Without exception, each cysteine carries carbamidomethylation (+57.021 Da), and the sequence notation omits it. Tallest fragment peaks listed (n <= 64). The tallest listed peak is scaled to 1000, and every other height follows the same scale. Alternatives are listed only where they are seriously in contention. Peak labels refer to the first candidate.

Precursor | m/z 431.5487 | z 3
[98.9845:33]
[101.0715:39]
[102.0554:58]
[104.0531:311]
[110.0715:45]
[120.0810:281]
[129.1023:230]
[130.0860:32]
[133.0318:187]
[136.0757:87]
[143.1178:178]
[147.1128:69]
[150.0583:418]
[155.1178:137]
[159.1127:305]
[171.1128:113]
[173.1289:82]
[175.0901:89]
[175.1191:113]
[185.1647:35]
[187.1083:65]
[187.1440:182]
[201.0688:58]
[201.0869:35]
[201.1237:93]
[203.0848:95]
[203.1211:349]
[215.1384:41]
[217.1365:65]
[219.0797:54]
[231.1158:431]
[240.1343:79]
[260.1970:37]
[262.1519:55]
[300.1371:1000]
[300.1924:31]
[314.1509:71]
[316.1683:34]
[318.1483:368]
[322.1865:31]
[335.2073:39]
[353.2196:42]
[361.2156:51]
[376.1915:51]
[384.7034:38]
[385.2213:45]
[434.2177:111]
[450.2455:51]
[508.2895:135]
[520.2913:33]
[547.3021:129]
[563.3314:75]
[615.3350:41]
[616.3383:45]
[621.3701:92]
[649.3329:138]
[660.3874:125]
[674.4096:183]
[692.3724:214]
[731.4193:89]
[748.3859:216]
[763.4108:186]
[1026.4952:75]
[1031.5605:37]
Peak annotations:
m/z 150.0583: y1
m/z 231.1158: y2-H2O
m/z 1026.4952: b9-H2O
m/z 102.0554: immonium E
m/z 104.0531: immonium M
m/z 110.0715: immonium H
m/z 120.0810: immonium F
Plausible peptides:
1) TKHENSVFTVM [50%]
Measured neutral mass: 1291.624 Da

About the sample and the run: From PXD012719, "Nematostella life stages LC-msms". Species sampled: Nematostella vectensis. Proteolysis was carried out with trypsin. Data were collected on Q Exactive. Fragment m/z values are singly charged equivalents where a charge could be assigned, and as recorded otherwise.